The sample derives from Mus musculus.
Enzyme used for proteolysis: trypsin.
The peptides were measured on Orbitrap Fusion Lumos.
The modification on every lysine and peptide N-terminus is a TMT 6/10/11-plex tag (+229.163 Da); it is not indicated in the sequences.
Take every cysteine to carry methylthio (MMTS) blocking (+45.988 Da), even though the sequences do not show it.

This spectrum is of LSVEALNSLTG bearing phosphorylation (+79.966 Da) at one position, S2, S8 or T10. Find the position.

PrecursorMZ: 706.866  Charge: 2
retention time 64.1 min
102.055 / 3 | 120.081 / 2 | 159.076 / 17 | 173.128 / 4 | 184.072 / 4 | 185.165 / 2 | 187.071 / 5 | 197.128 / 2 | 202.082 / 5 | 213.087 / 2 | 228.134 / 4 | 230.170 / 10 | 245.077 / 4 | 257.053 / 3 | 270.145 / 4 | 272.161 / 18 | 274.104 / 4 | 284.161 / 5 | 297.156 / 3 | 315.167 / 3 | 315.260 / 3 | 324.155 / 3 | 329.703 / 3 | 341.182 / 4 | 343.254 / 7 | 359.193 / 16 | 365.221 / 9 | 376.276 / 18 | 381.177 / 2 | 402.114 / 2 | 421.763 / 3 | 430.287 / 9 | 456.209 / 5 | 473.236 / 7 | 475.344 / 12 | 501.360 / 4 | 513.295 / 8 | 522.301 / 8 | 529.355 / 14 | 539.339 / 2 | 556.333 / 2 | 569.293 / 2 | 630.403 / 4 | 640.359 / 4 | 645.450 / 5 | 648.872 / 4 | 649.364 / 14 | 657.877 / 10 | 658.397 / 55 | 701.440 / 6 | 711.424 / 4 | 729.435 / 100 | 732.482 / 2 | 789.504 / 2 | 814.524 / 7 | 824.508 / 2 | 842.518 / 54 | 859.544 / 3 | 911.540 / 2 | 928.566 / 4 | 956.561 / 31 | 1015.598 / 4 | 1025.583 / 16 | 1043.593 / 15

The modification resides on T10; written in full, LSVEALNSLT[Phospho]G. The assignment to T10 agrees with y2+ at 257.053 and b8+ at 1043.593, while the assignment to S8 does not. The observation of b4+ at 658.397, b5+ at 729.435 and b6+ at 842.518 is consistent with T10 and inconsistent with S2.

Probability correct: 99%
Fragment assignments: {"E immonium": 102.055, "y2-H3PO4+": 159.076, "int(NS-H2O)": 184.072, "int(NS)": 202.082, "int(LN)": 228.134, "intact tag": 230.170, "y2+": 257.053, "y3-H3PO4+": 272.161, "int(LNS-H2O)": 297.156, "int(LNS)": 315.167, "a1+": 315.260, "b1+": 343.254, "y4-H3PO4+": 359.193, "b2+": 430.287, "y5-H3PO4+": 473.236, "a3+": 501.360, "b3+": 529.355, "a4+": 630.403, "p-H3PO4++": 657.877, "b4+": 658.397, "a5+": 701.440, "b5-H2O+": 711.424, "b5+": 729.435, "a6+": 814.524, "b6-H2O+": 824.508, "b6+": 842.518, "a7+": 928.566, "b7+": 956.561, "a8+": 1015.598, "b8-H2O+": 1025.583, "b8+": 1043.593}